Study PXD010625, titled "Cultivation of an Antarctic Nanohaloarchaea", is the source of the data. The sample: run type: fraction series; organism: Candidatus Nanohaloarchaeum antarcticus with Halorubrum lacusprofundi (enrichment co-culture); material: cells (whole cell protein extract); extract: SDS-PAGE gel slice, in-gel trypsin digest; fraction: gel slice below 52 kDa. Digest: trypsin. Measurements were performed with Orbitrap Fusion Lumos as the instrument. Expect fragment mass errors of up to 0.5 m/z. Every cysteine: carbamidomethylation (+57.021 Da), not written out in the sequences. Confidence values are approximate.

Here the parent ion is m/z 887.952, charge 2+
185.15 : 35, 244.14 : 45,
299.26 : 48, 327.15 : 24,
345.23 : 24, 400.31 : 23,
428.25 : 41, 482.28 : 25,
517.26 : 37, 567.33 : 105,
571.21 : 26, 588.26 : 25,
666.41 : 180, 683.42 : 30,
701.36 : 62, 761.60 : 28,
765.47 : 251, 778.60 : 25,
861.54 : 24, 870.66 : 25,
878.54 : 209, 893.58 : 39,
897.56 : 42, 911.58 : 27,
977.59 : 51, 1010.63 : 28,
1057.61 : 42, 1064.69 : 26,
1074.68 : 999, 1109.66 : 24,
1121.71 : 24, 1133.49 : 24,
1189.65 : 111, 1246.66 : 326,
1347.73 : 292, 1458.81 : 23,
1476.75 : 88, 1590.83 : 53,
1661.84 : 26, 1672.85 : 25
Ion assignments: {"y4": 567.33, "y5 +V": 666.41, "y6 +V": 765.47, "y7 +I": 878.54, "y8 +V": 977.59, "y9 +P": 1074.68, "y10 +D": 1189.65, "y11 +G": 1246.66, "y12 +T": 1347.73, "y13 +E": 1476.75, "y14 +N": 1590.83, "y15 +A": 1661.84, "b2 +IA": 185.15, "b3 +N": 299.26, "b4 +E": 428.25, "b7 +TGD": 701.36, "b9 +PV": 897.56, "b10 +I": 1010.63, "b11 +V": 1109.66, "y7-NH3": 861.54, "y9-NH3": 1057.61, "y13-H2O": 1458.81, "b7-H2O": 683.42, "a4": 400.31}
Interpretation: IANETGDPVIVVNRDY [secure]
Elemental formula: C77H123N21O27 | Intensity explained: 87% | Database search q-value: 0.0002 | Measured neutral mass: 1773.889 Da